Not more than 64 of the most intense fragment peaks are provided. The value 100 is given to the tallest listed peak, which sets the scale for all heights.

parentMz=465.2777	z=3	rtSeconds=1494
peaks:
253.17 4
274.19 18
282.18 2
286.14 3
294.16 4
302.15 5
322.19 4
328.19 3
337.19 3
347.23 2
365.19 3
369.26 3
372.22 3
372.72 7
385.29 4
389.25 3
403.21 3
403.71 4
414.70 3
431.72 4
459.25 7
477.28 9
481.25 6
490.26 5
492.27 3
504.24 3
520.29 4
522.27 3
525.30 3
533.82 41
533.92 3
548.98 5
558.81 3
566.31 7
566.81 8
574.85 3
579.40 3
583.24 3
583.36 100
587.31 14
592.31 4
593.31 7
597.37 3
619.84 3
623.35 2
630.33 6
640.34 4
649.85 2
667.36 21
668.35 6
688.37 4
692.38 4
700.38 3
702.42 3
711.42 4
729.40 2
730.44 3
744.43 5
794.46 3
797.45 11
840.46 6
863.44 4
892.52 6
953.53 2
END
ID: DLVIRPLPSEVR, confident, 99%
Elemental formula: C62H108N18O18; Monoisotopic mass: 1392.8089 Da; Share of listed intensity explained: 49%; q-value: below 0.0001; Source protein: histidine kinase (MXAN_6029, Q1CZK9); Observed mass: 1392.811 Da
Annotated peaks:
274.19 → y2
294.16 → y5++
328.19 → b3
369.26 → VIR internal
477.28 → y8++
490.26 → y4
525.30 → y9-NH3++
533.82 → y9++
574.85 → y10-NH3++
583.36 → y10++
587.31 → y5
597.37 → b5
797.45 → y7

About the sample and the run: Sample: Myxococcus xanthus DK 1622. Sample conditions: strain: DK1622 background; material: cells. Proteins were cut into peptides with trypsin. The peptide ions were fragmented by HCD; the mass spectrometer was Orbitrap Exploris 480.